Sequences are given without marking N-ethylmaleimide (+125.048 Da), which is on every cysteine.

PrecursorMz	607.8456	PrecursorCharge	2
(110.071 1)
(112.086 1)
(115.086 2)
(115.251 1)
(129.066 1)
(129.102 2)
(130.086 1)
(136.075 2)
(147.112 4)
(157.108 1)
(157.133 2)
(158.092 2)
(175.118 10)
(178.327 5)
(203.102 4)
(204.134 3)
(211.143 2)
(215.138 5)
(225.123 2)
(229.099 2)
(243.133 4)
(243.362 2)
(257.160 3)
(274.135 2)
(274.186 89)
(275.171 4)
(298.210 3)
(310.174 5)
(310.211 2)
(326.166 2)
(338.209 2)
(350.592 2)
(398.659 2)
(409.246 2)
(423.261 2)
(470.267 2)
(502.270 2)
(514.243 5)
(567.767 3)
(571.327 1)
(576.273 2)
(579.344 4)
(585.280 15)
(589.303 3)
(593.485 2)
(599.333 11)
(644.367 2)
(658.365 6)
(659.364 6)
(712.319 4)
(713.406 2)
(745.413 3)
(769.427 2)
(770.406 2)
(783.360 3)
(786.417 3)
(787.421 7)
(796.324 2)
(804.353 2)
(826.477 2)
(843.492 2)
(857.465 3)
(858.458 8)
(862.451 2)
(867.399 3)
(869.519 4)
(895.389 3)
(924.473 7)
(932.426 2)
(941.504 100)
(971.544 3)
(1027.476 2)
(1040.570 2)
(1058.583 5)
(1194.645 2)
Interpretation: RALETAALDVR (0.99)
Modified residues: none | Chemical formula: C51H91N17O17 | Precursor error: -1.0 ppm | Intensity explained: 61% | Bonds covered: 7 of 10 | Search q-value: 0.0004
Peak labels: 941.50 = b9, 274.19 = y2, 599.33 = prec-NH3²⁺, 175.12 = y1, 924.47 = b9-NH3, 215.14 = int(LE-CO), 1058.58 = y10, 243.13 = int(LE), 745.41 = y7, 257.16 = y2-NH3, 158.09 = y1-NH3, 826.48 = b8, 1040.57 = b10, 644.37 = y6, 225.12 = int(LE-H2O), 713.41 = b7, 470.27 = b4, 157.11 = y1-H2O, 571.33 = b5, 112.09 = imm R-NH3

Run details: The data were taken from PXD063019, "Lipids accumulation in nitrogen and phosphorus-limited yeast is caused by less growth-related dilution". Species in the dataset: Yarrowia lipolytica and Rhodotorula toruloides. Sample details: strain: IFO0880; material: cells; method: label-free data-dependent acquisition, Orbitrap Fusion Lumos. Enzyme: trypsin. Fragment ions were generated by HCD.